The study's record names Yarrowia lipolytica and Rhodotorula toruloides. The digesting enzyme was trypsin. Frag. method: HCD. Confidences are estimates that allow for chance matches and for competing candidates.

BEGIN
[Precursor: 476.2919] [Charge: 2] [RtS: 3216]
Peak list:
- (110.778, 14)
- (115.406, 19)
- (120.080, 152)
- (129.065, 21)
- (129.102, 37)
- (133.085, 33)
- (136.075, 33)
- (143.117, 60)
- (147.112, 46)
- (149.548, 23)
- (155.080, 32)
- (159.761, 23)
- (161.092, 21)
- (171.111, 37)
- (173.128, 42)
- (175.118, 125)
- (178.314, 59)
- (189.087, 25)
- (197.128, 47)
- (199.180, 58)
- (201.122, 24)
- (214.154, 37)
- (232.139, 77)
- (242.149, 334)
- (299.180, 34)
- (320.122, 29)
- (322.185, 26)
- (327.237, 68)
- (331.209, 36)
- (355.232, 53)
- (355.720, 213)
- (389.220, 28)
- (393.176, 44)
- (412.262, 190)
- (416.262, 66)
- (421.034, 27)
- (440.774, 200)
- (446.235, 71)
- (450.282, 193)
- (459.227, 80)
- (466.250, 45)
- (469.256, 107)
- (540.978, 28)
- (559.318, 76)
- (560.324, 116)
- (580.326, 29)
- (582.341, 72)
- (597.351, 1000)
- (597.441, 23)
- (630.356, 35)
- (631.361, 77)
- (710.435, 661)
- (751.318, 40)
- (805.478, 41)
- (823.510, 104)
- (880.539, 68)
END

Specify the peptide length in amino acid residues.
The peptide is 8 residues long.

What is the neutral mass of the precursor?
Using (m/z − 1.00728) × 2, the mass is 950.569 Da.

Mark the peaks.
y1 +K 147.11; y3 +FR 450.28; y4 +F 597.35; y4 2+ 299.18; y5 +I 710.44; y5 2+ 355.72; y6 +L 823.51; y6 2+ 412.26; y7 +G 880.54; y7 2+ 440.77; b2 +AG 129.07; b3 +L 242.15; b4 +I 355.23; b7 +FFR 805.48; y1-H2O 129.10; y4-NH3 580.33; b6-H2O 631.36; a3 214.15; a4 327.24; int. GL-CO 143.12; int. GL 171.11; immonium F 120.08

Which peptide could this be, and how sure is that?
{"AGLIFFRK": "firm"}
Apparently also in the isolation window: GDFAIDVGR (2+, m/z 475.24): y1 175.12; y2 232.14; b3 320.12; y3 331.21; y4 446.24; y5 559.32; y6 630.36